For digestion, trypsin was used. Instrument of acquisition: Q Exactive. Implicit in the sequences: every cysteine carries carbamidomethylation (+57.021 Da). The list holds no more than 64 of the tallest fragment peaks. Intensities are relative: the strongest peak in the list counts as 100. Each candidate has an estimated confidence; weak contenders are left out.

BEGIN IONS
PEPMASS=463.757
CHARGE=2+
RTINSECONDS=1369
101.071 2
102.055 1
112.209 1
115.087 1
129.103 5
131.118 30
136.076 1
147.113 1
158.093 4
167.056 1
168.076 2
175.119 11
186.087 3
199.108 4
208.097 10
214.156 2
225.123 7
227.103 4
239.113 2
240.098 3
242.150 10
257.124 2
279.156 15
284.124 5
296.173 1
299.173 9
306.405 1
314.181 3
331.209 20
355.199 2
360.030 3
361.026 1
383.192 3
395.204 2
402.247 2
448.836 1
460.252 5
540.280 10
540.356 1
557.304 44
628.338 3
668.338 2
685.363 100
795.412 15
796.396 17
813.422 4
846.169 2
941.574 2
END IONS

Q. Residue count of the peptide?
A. It has 9 residues.

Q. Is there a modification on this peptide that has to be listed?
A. Negative.

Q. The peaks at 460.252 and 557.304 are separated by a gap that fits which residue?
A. The spacing of 97.052 matches proline (P), whose residue mass is 97.053.

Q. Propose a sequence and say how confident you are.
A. LQGAPEGVR, high, 99%

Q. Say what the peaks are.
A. 101.071 (immonium Q), 102.055 (immonium E), 158.093 (y1-NH3), 175.119 (y1), 186.087 (int QG), 199.108 (int PE-CO), 214.156 (a2), 225.123 (b2-NH3), 227.103 (int PE), 242.150 (b2), 257.124 (int QGA), 279.156 (y5++), 284.124 (int PEG), 299.173 (b3), 314.181 (y3-NH3), 331.209 (y3), 383.192 (int PEGV), 460.252 (y4), 540.280 (y5-NH3), 557.304 (y5), 628.338 (y6), 668.338 (y7-NH3), 685.363 (y7), 795.412 (y8-H2O), 796.396 (y8-NH3), 813.422 (y8)